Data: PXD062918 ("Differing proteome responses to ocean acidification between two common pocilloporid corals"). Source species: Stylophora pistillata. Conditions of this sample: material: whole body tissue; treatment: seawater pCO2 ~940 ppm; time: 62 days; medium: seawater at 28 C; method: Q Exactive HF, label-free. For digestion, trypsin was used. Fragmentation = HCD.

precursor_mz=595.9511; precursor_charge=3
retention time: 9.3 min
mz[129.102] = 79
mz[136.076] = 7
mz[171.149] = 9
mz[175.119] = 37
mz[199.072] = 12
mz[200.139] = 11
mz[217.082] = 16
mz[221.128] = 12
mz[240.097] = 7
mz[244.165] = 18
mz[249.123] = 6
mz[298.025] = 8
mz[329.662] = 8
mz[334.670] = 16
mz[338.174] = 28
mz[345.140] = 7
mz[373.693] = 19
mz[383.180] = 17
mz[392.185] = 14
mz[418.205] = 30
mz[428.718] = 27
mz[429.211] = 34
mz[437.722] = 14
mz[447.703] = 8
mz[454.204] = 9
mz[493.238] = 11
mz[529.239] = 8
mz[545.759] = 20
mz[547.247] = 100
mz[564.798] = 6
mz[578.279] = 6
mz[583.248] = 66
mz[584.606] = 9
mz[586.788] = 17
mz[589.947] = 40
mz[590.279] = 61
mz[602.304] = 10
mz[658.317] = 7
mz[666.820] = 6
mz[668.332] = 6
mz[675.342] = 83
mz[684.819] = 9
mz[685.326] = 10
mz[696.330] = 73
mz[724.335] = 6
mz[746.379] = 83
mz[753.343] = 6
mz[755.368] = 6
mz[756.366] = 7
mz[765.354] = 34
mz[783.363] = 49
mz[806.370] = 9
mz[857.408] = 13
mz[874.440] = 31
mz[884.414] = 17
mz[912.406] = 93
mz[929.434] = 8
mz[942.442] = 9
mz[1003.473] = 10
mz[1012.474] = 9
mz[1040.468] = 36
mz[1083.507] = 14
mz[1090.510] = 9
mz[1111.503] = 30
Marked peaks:
175.119	y1 +R
418.205	y3 +NE
547.247	y4 +E
675.342	y5 +K
338.174	y5(2+)
746.379	y6 +A
373.693	y6(2+)
874.440	y7 +Q
437.722	y7(2+)
1003.473	y8 +E
1090.510	y9 +S
545.759	y9(2+)
602.304	y10(2+) +I
666.820	y11(2+) +E
724.335	y12(2+) +D
454.204	b4
583.248	b5 +E
696.330	b6 +I
783.363	b7 +S
392.185	b7(2+)
912.406	b8 +E
1040.468	b9 +Q
1111.503	b10 +A
684.819	b12(2+) +KE
806.370	b14(2+) +NE
529.239	y4-18
658.317	y5-17
329.662	y5-17(2+)
857.408	y7-17
428.718	y7-18(2+)
429.211	y7-17(2+)
493.238	y8-18(2+)
765.354	b7-18
383.180	b7-18(2+)
447.703	b8-18(2+)
668.332	a6
755.368	a7
884.414	a8
1012.474	a9
1083.507	a10
589.947	parent-18(3+)
590.279	parent-17(3+)
199.072	internal-SE-18
200.139	internal-AK
217.082	internal-SE
345.140	internal-SEQ
685.326	b12(2+) isotope
Best match: [Gln->pyro-Glu]-QARDEISEQAKENER
How sure: 0.99
Chemical formula: C71H116N24O30 | Calculated mass: 1784.8289 Da | Error: +1.4 ppm | Bond coverage: 11 of 14 | Protein's organism: Stylophora pistillata | Residues whose order the peaks leave open: Q1-R3, N13-E14